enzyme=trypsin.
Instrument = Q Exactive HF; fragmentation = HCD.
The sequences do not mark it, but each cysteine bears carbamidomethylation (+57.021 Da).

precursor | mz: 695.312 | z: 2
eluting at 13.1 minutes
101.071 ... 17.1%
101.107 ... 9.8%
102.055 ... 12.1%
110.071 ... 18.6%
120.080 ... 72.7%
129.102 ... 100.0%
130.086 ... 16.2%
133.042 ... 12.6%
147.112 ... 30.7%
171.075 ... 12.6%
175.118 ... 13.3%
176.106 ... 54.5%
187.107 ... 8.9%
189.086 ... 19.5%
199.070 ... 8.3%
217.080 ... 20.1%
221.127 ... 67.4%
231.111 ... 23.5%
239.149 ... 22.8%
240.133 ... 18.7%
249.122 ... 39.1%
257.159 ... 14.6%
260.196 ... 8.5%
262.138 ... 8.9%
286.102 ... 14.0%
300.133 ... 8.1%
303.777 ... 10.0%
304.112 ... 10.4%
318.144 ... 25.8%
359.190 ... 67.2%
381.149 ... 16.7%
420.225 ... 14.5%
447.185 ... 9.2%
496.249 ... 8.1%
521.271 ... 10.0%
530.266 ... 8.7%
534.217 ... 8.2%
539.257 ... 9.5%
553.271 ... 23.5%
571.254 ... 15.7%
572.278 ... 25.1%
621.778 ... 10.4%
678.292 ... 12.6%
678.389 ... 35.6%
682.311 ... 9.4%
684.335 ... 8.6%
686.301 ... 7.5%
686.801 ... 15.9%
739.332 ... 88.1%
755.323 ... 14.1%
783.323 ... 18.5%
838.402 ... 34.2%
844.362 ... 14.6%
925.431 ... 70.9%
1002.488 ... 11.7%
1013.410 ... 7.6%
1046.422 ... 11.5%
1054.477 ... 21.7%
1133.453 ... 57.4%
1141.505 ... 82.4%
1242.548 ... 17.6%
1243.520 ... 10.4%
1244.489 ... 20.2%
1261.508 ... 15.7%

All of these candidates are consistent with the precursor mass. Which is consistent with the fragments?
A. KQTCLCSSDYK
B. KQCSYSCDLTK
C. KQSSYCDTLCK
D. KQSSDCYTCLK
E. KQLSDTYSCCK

It's D: KQSSDCYTCLK. Totals of matched b and y ions: 6 for A, 5 for B, 8 for C, 10 for D and 5 for E.

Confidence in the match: 99%
Identified fragments: 129.102 is y1-H2O, 1133.453 is y9, 147.112 is y1, 239.149 is b2-H2O, 1244.489 is y10-NH3, 240.133 is b2-NH3, 101.071 is imm Q, 130.086 is y1-NH3, 1261.508 is y10, 844.362 is y6, 257.159 is b2, 420.225 is y3, 133.042 is imm C(cam), 1046.422 is y8, 521.271 is y4, 101.107 is a1, 684.335 is y5, 260.196 is y2, 686.301 is precursor-H2O(2+)